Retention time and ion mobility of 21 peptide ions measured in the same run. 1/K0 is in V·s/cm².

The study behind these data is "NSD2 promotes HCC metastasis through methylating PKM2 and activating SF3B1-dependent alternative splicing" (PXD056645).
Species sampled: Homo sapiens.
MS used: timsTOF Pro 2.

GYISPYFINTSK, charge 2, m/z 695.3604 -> 1/K0 0.984, RT 40.3 min
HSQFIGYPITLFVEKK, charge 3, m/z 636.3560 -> 1/K0 0.943, RT 48.5 min
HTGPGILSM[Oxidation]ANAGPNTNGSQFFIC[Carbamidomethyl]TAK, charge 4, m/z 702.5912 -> 1/K0 0.980, RT 36.1 min
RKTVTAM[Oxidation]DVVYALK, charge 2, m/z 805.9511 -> 1/K0 1.119, RT 29.5 min
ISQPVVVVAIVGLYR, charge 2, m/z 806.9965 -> 1/K0 1.175, RT 58.6 min
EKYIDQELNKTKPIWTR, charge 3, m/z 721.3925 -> 1/K0 0.949, RT 26.5 min
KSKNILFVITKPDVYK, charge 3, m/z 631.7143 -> 1/K0 0.905, RT 34.0 min
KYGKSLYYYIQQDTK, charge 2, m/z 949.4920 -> 1/K0 1.149, RT 28.9 min
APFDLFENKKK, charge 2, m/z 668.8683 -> 1/K0 0.989, RT 29.9 min
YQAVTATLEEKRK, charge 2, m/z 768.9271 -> 1/K0 1.071, RT 16.5 min
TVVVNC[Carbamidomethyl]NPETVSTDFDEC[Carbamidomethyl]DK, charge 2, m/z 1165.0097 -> 1/K0 1.260, RT 33.9 min
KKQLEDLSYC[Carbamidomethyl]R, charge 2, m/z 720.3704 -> 1/K0 0.997, RT 14.4 min
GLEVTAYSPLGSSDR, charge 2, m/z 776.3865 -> 1/K0 1.023, RT 37.7 min
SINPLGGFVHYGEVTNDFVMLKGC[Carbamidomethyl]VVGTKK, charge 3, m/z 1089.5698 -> 1/K0 1.271, RT 51.7 min
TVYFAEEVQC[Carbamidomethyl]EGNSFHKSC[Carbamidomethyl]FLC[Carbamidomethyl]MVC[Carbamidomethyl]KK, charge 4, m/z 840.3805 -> 1/K0 0.964, RT 42.3 min
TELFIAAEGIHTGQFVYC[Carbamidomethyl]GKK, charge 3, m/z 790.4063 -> 1/K0 1.045, RT 42.9 min
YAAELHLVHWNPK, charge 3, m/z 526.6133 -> 1/K0 0.849, RT 32.0 min
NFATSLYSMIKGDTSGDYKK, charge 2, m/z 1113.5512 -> 1/K0 1.310, RT 49.3 min
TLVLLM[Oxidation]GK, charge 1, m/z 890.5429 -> 1/K0 1.321, RT 35.6 min
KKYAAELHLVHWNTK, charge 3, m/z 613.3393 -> 1/K0 0.925, RT 22.7 min
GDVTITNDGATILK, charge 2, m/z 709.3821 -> 1/K0 0.996, RT 32.8 min